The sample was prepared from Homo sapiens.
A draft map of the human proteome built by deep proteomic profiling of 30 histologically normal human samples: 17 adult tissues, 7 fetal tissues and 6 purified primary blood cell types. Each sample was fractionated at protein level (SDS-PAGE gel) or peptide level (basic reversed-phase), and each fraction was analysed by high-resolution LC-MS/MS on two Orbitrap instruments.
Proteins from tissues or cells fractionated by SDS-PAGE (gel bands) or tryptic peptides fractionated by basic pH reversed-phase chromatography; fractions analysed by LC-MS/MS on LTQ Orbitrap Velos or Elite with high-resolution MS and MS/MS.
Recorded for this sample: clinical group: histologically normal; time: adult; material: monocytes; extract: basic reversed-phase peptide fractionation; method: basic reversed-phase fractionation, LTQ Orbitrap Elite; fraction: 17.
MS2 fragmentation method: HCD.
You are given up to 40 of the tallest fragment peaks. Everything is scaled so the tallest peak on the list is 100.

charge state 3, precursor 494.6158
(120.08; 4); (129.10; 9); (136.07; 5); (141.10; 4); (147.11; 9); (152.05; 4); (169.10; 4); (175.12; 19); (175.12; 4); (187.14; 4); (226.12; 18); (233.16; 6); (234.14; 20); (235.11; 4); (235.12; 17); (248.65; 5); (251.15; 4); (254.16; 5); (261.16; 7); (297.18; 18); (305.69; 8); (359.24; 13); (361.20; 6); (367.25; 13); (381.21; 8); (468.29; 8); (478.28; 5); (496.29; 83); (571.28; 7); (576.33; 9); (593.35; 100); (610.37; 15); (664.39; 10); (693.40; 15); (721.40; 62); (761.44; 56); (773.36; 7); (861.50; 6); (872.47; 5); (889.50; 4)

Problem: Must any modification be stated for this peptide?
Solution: Negative.

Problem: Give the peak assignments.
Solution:
141.10 → PA-CO internal
169.10 → PA internal
175.12 → y1
248.65 → b4 2+
251.15 → HL internal
254.16 → b2
297.18 → b5 2+
359.24 → y3
361.20 → b6 2+
367.25 → b3
468.29 → a4
478.28 → b4-H2O
496.29 → b4
664.39 → y6
693.40 → a6
721.40 → b6
761.44 → y7
872.47 → b8-NH3

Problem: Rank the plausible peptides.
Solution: RPLEPQPAPHLAR, 0.99